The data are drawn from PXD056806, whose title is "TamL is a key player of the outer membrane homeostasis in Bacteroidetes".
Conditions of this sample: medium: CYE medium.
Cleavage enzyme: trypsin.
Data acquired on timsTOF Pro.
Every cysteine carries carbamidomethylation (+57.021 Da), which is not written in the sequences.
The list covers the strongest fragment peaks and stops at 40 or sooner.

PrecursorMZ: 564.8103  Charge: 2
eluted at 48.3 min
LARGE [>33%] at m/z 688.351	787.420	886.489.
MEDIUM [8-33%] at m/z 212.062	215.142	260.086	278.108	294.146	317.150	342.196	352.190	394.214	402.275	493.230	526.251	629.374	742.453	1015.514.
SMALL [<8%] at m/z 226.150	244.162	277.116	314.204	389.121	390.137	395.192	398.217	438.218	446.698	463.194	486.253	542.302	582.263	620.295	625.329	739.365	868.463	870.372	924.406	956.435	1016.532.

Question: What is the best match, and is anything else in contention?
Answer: IEVVSDIEPK
Match probability: 99%

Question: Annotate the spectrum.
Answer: 886.489 y8; 688.351 y6; 787.420 y7; 215.142 a2; 394.214 y7^2; 244.162 y2; 314.204 a3

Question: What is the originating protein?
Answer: Glutamine cyclotransferase (SAMN05444388_10239, A0A1M5IDX9), residues 111 to 120.

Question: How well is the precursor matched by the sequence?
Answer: The mass error is -1.2 ppm, as the calculated m/z is 564.8110.

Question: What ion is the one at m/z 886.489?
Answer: The peak at m/z 886.489 is the ion y8, which here means the last 8 residues (VVSDIEPK), charge 1+.